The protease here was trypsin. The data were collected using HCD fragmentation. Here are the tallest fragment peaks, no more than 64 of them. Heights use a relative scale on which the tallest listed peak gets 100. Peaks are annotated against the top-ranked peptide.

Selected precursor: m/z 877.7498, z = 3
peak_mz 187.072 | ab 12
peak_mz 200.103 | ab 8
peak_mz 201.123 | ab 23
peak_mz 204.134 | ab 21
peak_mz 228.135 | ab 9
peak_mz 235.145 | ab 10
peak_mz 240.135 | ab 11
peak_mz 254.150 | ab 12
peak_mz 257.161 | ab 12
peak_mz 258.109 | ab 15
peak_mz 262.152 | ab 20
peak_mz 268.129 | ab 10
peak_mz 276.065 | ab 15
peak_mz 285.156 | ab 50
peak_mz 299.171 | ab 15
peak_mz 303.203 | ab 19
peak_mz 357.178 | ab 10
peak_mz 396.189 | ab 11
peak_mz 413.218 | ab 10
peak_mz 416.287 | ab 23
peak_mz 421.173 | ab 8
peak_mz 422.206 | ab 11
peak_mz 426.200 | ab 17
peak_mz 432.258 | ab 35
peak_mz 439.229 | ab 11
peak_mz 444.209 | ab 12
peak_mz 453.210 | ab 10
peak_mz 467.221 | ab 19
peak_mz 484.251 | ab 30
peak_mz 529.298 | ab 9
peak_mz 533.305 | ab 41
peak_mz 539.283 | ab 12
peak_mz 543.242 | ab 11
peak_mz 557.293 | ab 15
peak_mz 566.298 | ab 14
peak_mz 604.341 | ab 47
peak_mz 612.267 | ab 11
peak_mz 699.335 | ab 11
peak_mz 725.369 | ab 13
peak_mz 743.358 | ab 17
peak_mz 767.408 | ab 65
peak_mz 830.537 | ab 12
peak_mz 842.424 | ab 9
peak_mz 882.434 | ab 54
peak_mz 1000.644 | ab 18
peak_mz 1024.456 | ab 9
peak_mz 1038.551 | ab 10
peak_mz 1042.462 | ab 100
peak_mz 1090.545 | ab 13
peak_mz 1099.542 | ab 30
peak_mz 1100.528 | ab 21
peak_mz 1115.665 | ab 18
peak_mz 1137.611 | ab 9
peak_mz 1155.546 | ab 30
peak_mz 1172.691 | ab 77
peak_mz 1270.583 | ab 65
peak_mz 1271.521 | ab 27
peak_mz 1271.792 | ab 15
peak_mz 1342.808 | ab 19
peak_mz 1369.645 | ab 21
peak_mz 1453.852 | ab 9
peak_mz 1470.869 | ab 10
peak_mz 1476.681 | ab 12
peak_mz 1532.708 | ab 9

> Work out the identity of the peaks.
y2 = 262.15, y4 = 432.26, y5 = 533.31, y6 = 604.34, y7 = 767.41, y8 = 882.43, y9 = 1042.46, y10 = 1155.55, y11 = 1270.58, y12 = 1369.65, y13 = 1532.71, b2 = 201.12, b6 = 557.29, b8 = 743.36, b9 = 842.42, b14 = 1476.68, y9-H2O = 1024.46, b3-H2O = 254.15, b6-H2O = 539.28, a6 = 529.30, internal EG = 187.07, internal VQ = 228.14, internal QE = 258.11, internal C[Carbamidomethyl]D = 276.07, internal EVQ = 357.18, internal QEY = 421.17

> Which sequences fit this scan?
1. ISAEGVGEVQEYVDIC[Carbamidomethyl]DYATGLSR | very strong

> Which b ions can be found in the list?
b2, b6, b8, b9 and b14.

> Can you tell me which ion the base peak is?
m/z 1042.462 is identified as y9, representing the last 9 residues (CDYATGLSR), charge 1+.